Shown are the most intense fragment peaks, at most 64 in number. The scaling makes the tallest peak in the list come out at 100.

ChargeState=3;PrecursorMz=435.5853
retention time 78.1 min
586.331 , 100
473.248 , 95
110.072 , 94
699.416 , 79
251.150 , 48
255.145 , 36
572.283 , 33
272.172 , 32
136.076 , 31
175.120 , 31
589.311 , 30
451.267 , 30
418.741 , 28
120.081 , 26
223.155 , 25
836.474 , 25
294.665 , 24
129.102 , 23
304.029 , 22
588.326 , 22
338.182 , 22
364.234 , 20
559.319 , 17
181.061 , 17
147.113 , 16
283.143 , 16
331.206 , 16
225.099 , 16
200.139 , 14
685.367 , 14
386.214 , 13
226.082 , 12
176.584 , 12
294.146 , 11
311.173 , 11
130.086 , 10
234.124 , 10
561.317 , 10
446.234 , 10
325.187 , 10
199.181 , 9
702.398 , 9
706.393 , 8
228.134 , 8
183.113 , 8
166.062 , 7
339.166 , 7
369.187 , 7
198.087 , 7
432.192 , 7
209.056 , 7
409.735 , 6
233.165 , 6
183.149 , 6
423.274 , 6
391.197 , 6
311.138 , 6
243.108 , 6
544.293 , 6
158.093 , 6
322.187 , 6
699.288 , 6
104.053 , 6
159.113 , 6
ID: QNILHLLSNPR
ID confidence: 0.99
Next best: nothing close
Error: -1.5 ppm | Matched intensity: 66% | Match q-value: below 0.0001 | From protein: UDP-glucuronate decarboxylase (uXS, A0AAI8QGB2) | Protein positions: 42-52 | Neutral mass: 1303.734 Da
Marked peaks:
mz,ion
110.072,imm. H
158.093,y1-NH3
175.120,y1
200.139,int NI-CO
223.155,int LH-CO
225.099,b2-H2O
226.082,b2-NH3
228.134,int NI
243.108,b2
251.150,int LH
255.145,y2-NH3
272.172,y2
294.665,b5-H2O²⁺
338.182,b3-H2O
339.166,b3-NH3
364.234,int ILH
369.187,y3-NH3
386.214,y3
409.735,y7-H2O²⁺
418.741,y7²⁺
451.267,b4-H2O
473.248,y4
586.331,y5
588.326,b5-H2O
589.311,b5-NH3
699.416,y6
702.398,b6-NH3
836.474,y7

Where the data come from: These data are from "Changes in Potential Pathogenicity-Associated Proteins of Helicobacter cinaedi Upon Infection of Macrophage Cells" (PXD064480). Sample organism: Helicobacter cinaedi CCUG 18818 = ATCC BAA-847. Sample details: strain: ATCC BAA-847. The digest was prepared with trypsin. Acquisition instrument: Q Exactive HF.